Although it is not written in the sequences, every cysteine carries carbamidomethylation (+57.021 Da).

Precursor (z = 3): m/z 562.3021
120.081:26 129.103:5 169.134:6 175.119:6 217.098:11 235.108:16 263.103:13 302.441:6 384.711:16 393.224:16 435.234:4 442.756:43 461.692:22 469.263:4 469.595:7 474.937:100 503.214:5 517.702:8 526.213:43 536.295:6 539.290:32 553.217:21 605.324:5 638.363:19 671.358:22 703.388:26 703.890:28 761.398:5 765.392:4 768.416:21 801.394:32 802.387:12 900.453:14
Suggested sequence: FDPVRGEVPPRYPR (90%)
PTMs: none; Monoisotopic mass: 1683.8845 Da; Precursor error: -0.0 ppm; Cleavages seen: 5 of 13; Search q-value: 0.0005; Source protein: Hemopexin (HPX, P02790); Protein positions: 209-222; Measured neutral mass: 1683.884 Da; Stretches of unproven order: F1-D2, P3-E7, P9-R11, Y12-P13
Peak assignments: y1 at 175.119 | y3 at 435.234 | y6++ at 393.224 | y7++ at 442.756 | y12+++ at 474.937 | b2 at 263.103 | b7 at 801.394 | b8 at 900.453 | y5-NH3 at 671.358 | y6-NH3 at 768.416 | y6-NH3++ at 384.711 | y10-NH3++ at 605.324 | y12-NH3++ at 703.388 | a2 at 235.108 | internal PVRGE at 539.290 | internal PVRGEV at 638.363 | Imm-F at 120.081 | y12-NH3++ 13C at 703.890

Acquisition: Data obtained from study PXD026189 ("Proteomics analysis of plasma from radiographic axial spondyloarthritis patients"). Species sampled: Homo sapiens. Sample details: material: depleted plasma; time: baseline; treatment: none (pre-treatment); clinical group: axial spondyloarthritis, non-responder. Enzyme: trypsin. Note that the instrument was Q Exactive HF.